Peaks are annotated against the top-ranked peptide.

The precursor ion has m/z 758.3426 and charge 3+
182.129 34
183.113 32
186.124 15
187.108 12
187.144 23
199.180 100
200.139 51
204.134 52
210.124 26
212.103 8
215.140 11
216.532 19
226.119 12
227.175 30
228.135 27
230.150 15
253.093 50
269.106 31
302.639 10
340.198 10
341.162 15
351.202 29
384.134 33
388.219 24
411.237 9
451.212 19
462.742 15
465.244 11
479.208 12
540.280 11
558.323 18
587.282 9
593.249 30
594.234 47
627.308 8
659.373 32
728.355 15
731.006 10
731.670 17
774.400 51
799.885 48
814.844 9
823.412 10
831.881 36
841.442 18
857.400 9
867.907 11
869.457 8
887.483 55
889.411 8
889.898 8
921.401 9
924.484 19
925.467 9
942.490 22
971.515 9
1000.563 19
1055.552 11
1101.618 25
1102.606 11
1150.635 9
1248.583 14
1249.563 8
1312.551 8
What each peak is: 204.134 y2; 351.202 y3; 465.244 y4; 831.881 y14^2; 228.135 b2; 186.124 y2-H2O; 187.108 y2-NH3; 799.885 y14-CH4SO^2; 210.124 b2-H2O; 341.162 b3-H2O; 479.208 b4-NH3; 593.249 b5-H2O; 594.234 b5-NH3; 814.844 b14-NH3^2; 200.139 a2; 384.134 internal MHD; 587.282 internal PMAMR
Interpretation: QVMHDPMAMRPFM[Oxidation]GYNFGK, probability 40%; QVMHDPM[Oxidation]AMRPFMGYNFGK, probability 25%; QVMHDPMAM[Oxidation]RPFMGYNFGK, probability 25%
Positional isomers that this scan does not fully resolve.
Neutral mass: 2272.006 Da

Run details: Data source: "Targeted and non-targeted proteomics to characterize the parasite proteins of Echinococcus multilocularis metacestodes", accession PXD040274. Sample: Echinococcus multilocularis. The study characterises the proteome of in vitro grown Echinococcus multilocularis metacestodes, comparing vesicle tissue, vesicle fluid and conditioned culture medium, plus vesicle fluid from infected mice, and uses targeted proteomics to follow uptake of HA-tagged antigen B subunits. Conditions of this sample: material: metacestode vesicle tissue; method: nanoLC C18, Q Exactive, data-dependent label-free. Digestion was done with trypsin. Fragmentation was done with HCD.